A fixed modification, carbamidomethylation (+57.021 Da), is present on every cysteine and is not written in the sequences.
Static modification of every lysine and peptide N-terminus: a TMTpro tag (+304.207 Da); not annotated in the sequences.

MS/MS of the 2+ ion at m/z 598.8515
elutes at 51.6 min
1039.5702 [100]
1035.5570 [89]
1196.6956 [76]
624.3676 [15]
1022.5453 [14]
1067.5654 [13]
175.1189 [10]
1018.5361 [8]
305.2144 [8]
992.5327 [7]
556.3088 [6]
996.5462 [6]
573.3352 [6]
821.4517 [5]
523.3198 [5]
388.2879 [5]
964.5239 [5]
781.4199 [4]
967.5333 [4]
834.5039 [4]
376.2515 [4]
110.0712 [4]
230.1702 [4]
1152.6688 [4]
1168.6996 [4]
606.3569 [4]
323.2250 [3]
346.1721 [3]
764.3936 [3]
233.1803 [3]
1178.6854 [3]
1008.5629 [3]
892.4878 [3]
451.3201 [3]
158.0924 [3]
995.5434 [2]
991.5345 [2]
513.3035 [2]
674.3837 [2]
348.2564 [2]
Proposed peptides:
1. AFTPLSTR - 99%
PTMs: only the fixed ones | Molecular formula: C48[13C]7H90N12[15N]2O15 | Theoretical neutral mass: 1195.6886 Da | Share of listed intensity explained: 34% | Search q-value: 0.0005 | Protein match: Neuropilin-1 (Nrp1, Q9QWJ9) | Residues: 553-560 | Observed mass: 1195.688 Da
Labelled peaks:
1039.5702 [100] (unassigned)
1035.5570 [89] (unassigned)
1196.6956 [76] (p)
624.3676 [15] (b3)
1022.5453 [14] (unassigned)
1067.5654 [13] (unassigned)
175.1189 [10] (y1)
1018.5361 [8] (unassigned)
305.2144 [8] (intact tag)
992.5327 [7] (unassigned)
556.3088 [6] (y5-NH3)
996.5462 [6] (unassigned)
573.3352 [6] (y5)
821.4517 [5] (y7)
523.3198 [5] (b2)
388.2879 [5] (unassigned)
964.5239 [5] (unassigned)
781.4199 [4] (unassigned)
967.5333 [4] (unassigned)
834.5039 [4] (b5)
376.2515 [4] (b1)
110.0712 [4] (unassigned)
230.1702 [4] (unassigned)
1152.6688 [4] (unassigned)
1168.6996 [4] (unassigned)
606.3569 [4] (b3-H2O)
323.2250 [3] (unassigned)
346.1721 [3] (y3-NH3)
764.3936 [3] (unassigned)
233.1803 [3] (unassigned)
1178.6854 [3] (unassigned)
1008.5629 [3] (unassigned)
892.4878 [3] (unassigned)
451.3201 [3] (unassigned)
158.0924 [3] (y1-NH3)
995.5434 [2] (unassigned)
991.5345 [2] (unassigned)
513.3035 [2] (unassigned)
674.3837 [2] (y6)
348.2564 [2] (a1)

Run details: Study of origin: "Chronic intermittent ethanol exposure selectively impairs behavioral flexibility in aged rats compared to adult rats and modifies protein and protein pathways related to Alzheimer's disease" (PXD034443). Sample source (organism): Rattus norvegicus. Experimental condition: material: hippocampus; time: aged (70 weeks old at start); tmt mix: ethanol gavage and water gavage rats; fraction: 13. Cleaved with trypsin. Instrument = Q Exactive HF.